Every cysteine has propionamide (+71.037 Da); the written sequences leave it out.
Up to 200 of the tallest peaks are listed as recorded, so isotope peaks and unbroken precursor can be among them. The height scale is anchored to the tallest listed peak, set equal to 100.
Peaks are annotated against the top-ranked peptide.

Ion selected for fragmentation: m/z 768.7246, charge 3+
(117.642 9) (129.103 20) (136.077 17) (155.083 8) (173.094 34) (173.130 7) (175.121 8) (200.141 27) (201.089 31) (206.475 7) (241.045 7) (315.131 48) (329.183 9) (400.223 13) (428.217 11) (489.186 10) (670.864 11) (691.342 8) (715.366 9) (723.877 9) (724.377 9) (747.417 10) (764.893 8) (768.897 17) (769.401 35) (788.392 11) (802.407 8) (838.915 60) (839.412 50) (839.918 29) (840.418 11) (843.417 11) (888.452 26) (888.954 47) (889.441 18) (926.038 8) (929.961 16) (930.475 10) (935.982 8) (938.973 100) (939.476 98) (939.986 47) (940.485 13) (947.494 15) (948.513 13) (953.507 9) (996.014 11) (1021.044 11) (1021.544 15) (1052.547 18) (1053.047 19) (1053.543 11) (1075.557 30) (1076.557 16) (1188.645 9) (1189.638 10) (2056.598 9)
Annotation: 938.973 is y16^2, 939.476 is y16^2 isotope, 838.915 is y14^2, 839.412 is y14^2 isotope, 315.131 is b3, 888.954 is y15^2 isotope, 939.986 is y16^2 2nd isotope, 173.094 is a2, 201.089 is b2, 1075.557 is y9, 839.918 is y14^2 2nd isotope, 200.141 is y2-18, 888.452 is y15^2, 129.103 is y1-18, 1053.047 is y18^2 isotope, 1052.547 is y18^2, 929.961 is y16-18^2, 1076.557 is y9 isotope, 947.494 is y8, 400.223 is a4, 940.485 is y16^2 3rd isotope, 840.418 is y14^2 3rd isotope, 1053.543 is y18^2 2nd isotope, 788.392 is y13^2, 428.217 is b4, 930.475 is y8-17, 747.417 is y6, 489.186 is int. TEEE, 715.366 is y12-17^2, 1188.645 is y10, 329.183 is int. NIT, 724.377 is y12^2 isotope, 723.877 is y12^2
Peptide candidates:
  AENITVTEEEIQAEIERMAK | 99%
PTMs: none | Chemical formula: C96H162N26O37S | Calculated mass: 2303.1315 Da | Precursor neutral mass: 2303.152 Da | Residues whose order the peaks leave open: A1-E2, A13-E14, I15-K20

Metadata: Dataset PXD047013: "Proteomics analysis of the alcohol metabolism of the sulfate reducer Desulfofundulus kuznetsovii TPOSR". Species sampled: Desulfofundulus sp. TPOSR. Sample conditions: strain: TPOSR (DSM 110707); genome: GCF_011393055.1; material: cells; treatment: lactate (20 mM) as electron donor; time: mid-exponential phase. The proteins underwent trypsin digestion. Mass spectrometer: Orbitrap Exploris 480. Fragmentation method: HCD.